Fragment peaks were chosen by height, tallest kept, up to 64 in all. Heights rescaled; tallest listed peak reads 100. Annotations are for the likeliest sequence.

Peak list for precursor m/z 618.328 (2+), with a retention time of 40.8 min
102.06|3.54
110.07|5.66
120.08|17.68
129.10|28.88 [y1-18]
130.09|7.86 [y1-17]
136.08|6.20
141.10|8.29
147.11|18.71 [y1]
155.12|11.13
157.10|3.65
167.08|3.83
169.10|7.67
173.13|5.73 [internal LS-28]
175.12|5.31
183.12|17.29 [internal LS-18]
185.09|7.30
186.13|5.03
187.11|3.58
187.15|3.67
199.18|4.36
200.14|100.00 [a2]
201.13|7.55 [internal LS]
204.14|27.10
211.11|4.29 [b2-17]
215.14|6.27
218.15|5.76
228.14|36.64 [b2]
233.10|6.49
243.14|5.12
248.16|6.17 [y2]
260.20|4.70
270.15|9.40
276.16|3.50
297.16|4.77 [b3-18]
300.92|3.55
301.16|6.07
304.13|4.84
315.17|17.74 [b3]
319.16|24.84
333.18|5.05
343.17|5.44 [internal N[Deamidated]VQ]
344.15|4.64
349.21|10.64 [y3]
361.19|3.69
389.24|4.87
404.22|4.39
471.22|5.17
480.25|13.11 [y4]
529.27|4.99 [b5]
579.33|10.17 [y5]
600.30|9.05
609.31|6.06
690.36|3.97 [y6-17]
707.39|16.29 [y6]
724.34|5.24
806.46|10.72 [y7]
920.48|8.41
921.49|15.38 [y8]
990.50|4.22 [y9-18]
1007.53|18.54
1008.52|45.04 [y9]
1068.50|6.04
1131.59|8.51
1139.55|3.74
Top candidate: NLSN[Deamidated]VQVMTTK
ID confidence: 0.99
PTMs: deamidation on N4
Calculated mass: 1234.6227 Da
Bonds covered: 9 of 10
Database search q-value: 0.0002
Precursor neutral mass: 1234.641 Da

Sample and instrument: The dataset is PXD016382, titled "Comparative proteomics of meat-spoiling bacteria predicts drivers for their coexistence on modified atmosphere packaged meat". Sample details: material: bacterial cells; medium: meat simulation medium; time: exponential growth phase. Peptides were produced with trypsin as the protease. Fragmentation was carried out by HCD, with Q Exactive HF-X as the instrument.